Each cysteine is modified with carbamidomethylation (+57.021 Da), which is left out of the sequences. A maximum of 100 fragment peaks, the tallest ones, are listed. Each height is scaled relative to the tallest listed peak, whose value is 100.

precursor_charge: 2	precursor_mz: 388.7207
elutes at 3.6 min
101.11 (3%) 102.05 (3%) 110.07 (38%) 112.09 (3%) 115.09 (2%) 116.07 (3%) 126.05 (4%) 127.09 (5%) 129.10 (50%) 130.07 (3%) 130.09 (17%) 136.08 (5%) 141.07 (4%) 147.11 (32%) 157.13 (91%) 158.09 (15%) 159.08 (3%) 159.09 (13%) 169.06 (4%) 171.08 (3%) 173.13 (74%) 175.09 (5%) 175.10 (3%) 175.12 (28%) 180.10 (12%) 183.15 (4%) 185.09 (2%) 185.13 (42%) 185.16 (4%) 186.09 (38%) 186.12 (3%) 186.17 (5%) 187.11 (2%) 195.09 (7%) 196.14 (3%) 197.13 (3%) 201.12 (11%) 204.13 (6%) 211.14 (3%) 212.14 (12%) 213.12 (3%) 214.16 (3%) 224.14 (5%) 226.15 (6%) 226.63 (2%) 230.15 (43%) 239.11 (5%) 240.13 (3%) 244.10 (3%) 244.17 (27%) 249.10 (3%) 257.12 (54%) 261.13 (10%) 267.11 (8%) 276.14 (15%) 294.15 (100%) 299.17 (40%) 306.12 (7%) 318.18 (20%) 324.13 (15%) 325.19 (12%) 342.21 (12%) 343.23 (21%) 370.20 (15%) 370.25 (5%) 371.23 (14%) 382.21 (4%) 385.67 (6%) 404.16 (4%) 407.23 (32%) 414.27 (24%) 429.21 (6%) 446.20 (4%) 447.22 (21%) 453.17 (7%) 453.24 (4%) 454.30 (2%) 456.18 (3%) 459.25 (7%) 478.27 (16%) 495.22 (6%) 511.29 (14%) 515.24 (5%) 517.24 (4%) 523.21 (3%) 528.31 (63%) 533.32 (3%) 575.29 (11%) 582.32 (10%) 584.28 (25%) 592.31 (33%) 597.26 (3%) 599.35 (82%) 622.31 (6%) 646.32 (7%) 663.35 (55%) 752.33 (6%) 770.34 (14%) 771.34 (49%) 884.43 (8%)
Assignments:
147.11	y1
294.15	y2
407.23	y3
478.27	y4
592.31	y5
663.35	y6
185.13	b2
299.17	b3
129.10	y1-H2O
130.09	y1-NH3
230.15	y2-CH4SO
276.14	y2-H2O
343.23	y3-CH4SO
414.27	y4-CH4SO
528.31	y5-CH4SO
575.29	y5-NH3
599.35	y6-CH4SO
646.32	y6-NH3
157.13	a2
257.12	internal ANA
101.11	imm(K)
Match: IANAIM[+15.9949]K
Est. probability: 0.99
Alternative assignments: n/a
Modified residues: oxidation on M6
Molecular formula: C33H61N9O10S
Precursor error: +0.8 ppm
Explained intensity: 53%
Bond coverage: 6 of 6
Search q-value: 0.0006
Order not fixed by the main ion series: none

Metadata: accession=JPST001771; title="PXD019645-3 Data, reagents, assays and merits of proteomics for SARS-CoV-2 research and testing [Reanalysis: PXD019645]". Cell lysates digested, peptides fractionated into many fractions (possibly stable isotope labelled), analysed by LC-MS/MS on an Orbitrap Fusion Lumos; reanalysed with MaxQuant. Sample details: material: cells. Enzymatic digestion was performed using trypsin. Run on Orbitrap Fusion Lumos.